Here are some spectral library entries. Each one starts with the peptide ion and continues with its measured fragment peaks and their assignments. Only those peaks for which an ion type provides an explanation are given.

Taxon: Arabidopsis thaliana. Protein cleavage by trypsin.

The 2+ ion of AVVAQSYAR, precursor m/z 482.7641
143.1178=41 [a2]
171.1123=34 [b2]
175.1189=18 [y1]
270.1803=10 [b3]
303.6533=2 [y5-H2O(2+)]
409.2191=3 [y3]
496.2484=23 [y4]
624.3052=30 [y5]
695.3445=100 [y6]
794.4119=81 [y7]
Confidence in the match: 0.99

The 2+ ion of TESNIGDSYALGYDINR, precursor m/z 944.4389
175.1188=6 [y1]
202.0831=10 [internal SN]
203.1039=6 [a2]
231.0976=16 [b2]
289.1609=6 [y2]
300.1189=4 [b3-H2O]
315.1654=3 [internal SNI]
318.1294=5 [b3]
402.2464=10 [y3]
414.1619=9 [b4-H2O]
432.1731=9 [b4]
517.2684=18 [y4]
527.2433=3 [b5-H2O]
545.2544=11 [b5]
680.3357=4 [y5]
737.3582=41 [y6]
850.4388=22 [y7]
921.4831=22 [y8]
1084.5387=17 [y9]
1151.5389=4 [b11]
1171.5795=30 [y10]
1286.5989=17 [y11]
1343.6250=100 [y12]
1456.7139=15 [y13]
Confidence in the match: 0.99

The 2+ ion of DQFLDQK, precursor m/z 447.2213
147.1120=6 [y1]
226.0808=9 [b2-H2O]
227.0656=17 [b2-NH3]
244.0918=67 [b2]
257.1581=24 [y2-H2O]
258.1429=60 [y2-NH3]
261.1599=8 [internal FL]
275.1700=51 [y2]
376.1858=7 [internal FLD]
390.1971=62 [y3]
486.2501=8 [y4-NH3]
503.2824=56 [y4]
650.3473=100 [y5]
Confidence in the match: 0.99

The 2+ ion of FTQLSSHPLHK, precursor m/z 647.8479
147.1122=15 [y1]
212.1026=3 [internal TQ-H2O]
214.1549=4 [internal QL-CO]
221.1263=23 [a2]
230.1134=17 [internal TQ]
231.1120=22 [b2-H2O]
242.1481=4 [internal QL]
249.1227=17 [b2]
251.1496=3 [internal LH]
266.1606=14 [y2-H2O]
284.1704=26 [y2]
343.1951=3 [internal TQL]
348.2022=7 [internal HPL]
359.1693=30 [b3-H2O]
377.1823=18 [b3]
397.2573=3 [y3]
476.2959=4 [y4-H2O]
490.2643=6 [b4]
494.3054=76 [y4]
515.2798=27 [y9-NH3(2+)]
574.3125=19 [y10(2+)]
638.8440=4 [prec-H2O(2+)]
718.3960=33 [y6]
787.4209=6 [y7-H2O]
805.4310=100 [y7]
900.4974=5 [y8-H2O]
918.5125=74 [y8]
1029.5405=27 [y9-NH3]
Confidence in the match: 0.99

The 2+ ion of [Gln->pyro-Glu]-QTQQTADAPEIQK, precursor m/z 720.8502
147.1145=17 [y1]
323.1356=32 [b3-H2O]
341.1478=37 [b3]
614.3523=100 [y5]
685.3893=43 [y6]
800.4164=43 [y7]
871.4592=71 [y8]
972.5070=41 [y9]
Confidence in the match: 0.99